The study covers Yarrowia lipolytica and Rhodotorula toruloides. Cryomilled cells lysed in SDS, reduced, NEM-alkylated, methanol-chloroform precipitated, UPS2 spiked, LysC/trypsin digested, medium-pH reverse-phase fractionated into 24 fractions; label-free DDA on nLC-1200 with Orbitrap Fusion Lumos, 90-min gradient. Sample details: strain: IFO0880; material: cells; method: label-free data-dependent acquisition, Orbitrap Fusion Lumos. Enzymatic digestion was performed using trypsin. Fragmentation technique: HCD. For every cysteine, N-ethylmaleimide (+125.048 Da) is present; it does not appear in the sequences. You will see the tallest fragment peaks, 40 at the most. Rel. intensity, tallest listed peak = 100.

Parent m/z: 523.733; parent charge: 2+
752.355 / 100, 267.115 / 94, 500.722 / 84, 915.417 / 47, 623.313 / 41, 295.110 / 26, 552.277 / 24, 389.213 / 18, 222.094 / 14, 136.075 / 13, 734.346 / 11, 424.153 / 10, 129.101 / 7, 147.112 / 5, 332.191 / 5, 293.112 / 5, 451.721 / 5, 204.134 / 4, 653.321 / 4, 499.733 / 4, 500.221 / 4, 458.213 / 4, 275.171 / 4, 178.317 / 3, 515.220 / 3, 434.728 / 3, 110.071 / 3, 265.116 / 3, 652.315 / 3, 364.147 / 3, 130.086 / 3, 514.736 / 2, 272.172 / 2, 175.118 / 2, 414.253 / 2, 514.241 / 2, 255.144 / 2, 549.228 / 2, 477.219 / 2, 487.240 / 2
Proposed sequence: MYEAYGGAGK
P(correct): 99%
Also possible: none close
Theoretical neutral mass: 1045.4539 Da
Backbone bonds with an ion: 9 of 9
Residues whose order the peaks leave open: none
Ion assignments: 147.112 [y1], 204.134 [y2], 275.171 [y3], 332.191 [y4], 389.213 [y5], 552.277 [y6], 623.313 [y7], 752.355 [y8], 915.417 [y9], 458.213 [y9++], 295.110 [b2], 424.153 [b3], 129.101 [y1-H2O], 130.086 [y1-NH3], 734.346 [y8-H2O], 267.115 [a2], 515.220 [p-NH3++], 265.116 [YE-CO internal], 293.112 [YE internal], 364.147 [YEA internal], 136.075 [imm(Y)]